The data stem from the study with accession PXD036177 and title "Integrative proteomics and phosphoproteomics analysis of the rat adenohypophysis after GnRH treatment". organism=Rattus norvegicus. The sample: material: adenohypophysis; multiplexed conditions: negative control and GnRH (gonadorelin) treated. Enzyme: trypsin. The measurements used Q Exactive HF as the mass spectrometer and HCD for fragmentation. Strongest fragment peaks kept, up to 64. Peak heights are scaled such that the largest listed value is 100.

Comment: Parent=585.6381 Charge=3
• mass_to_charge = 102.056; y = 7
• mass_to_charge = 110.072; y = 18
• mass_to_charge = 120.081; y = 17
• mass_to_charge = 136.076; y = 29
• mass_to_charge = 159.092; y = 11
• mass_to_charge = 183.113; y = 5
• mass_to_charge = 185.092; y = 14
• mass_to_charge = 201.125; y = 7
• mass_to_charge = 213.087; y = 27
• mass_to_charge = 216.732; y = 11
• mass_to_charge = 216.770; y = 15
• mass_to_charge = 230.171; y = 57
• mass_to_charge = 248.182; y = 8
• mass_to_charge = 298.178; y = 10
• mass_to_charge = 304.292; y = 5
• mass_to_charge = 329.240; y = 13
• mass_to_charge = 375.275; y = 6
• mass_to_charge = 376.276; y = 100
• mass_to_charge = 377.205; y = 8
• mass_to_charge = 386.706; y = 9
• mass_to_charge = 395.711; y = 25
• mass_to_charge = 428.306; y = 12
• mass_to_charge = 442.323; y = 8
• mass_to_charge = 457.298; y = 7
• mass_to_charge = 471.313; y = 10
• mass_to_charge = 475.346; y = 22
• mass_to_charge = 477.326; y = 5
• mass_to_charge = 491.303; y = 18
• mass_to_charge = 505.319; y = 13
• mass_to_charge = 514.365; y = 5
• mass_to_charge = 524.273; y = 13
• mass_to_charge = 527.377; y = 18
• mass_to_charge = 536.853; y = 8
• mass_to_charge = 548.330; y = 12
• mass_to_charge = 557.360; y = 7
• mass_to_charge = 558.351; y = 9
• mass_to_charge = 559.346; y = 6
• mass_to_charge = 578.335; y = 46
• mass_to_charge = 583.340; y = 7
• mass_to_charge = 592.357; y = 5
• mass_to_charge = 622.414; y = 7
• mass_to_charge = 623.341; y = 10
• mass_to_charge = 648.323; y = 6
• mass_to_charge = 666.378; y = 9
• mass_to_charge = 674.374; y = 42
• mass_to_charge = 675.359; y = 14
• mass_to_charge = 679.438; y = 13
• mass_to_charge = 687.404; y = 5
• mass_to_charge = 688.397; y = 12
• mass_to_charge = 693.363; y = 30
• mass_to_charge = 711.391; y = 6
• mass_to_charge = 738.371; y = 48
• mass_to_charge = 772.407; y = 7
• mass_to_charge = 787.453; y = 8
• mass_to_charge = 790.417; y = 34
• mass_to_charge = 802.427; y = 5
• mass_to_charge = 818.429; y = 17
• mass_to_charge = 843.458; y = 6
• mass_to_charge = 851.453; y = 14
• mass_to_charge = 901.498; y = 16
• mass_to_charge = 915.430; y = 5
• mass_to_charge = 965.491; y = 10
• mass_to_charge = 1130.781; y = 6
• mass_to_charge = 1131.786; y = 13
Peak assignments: [(376.276, "y1 +K(tmt)"), (491.303, "y2 +D"), (578.335, "y3 +S"), (693.363, "y4 +D"), (790.417, "y5 +P"), (395.711, "y5^2+"), (377.205, "b1 +(tmt)-M(ox)"), (524.273, "b2 +F"), (623.341, "b3 +V"), (738.371, "b4 +D"), (851.453, "b5 +L"), (965.491, "b6 +N"), (772.407, "y5-18"), (386.706, "y5-18^2+"), (559.346, "b3-64"), (674.374, "b4-64"), (787.453, "b5-64"), (901.498, "b6-64"), (185.092, "internal PD-28"), (213.087, "internal PD"), (120.081, "imm F"), (230.171, "intact tag")]
Best match: (tmt)-M(ox)FVDLNPDSDK(tmt)
Confidence: secure
Mods: a TMT 6/10/11-plex tag on the N-terminus, oxidation on M1 and a TMT 6/10/11-plex tag on K11; Molecular formula: C71[13C]8H125N15[15N]2O25S; Calculated monoisotopic mass: 1753.8962 Da; Explained intensity: 57%; Backbone bonds with an ion: 10 of 10; Measured neutral mass: 1753.892 Da; Residues whose order the peaks leave open: none
Likely co-fragmented peptide: (tmt)-VVVC(cam)DNGTGFVK(tmt) (3+), giving b2 428.306, y2 475.346, b3 527.377, y3 622.414, y4 679.438, b4 687.404